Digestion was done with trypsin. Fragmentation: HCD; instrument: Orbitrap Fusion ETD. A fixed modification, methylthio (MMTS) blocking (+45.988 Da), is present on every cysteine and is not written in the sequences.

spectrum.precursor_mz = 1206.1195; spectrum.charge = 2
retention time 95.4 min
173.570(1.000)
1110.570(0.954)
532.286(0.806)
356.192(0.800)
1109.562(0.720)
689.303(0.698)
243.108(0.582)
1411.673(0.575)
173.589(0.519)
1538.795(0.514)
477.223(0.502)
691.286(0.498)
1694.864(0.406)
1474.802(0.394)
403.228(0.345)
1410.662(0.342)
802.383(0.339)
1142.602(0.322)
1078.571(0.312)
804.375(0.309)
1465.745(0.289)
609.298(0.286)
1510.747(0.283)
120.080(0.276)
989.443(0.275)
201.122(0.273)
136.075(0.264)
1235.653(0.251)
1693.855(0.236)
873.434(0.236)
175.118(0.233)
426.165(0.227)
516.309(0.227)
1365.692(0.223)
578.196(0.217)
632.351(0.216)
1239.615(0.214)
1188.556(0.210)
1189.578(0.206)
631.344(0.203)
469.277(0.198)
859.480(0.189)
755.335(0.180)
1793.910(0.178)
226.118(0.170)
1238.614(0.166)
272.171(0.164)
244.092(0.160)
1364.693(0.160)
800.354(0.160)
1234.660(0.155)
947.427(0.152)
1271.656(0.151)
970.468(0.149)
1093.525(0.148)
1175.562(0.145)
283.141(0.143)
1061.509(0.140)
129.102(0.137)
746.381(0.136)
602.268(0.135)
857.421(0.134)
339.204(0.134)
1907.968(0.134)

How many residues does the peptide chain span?
It contains 20 residues.

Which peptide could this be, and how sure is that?
NQLLEQFPGIEPWLNQIM(ox)PK
Posterior probability: 99%
Also possible: none found

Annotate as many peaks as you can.
120.080 Imm-F; 129.102 y1-H2O; 243.108 b2; 356.192 b3; 469.277 b4; 632.351 y5; 746.381 y6; 859.480 y7; 873.434 b7; 1142.602 y9; 1271.656 y10; 1474.802 y13-CH4SO; 1538.795 y13; 1907.968 b16

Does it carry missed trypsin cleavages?
Zero.

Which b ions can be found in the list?
b2, b3, b4, b7 and b16.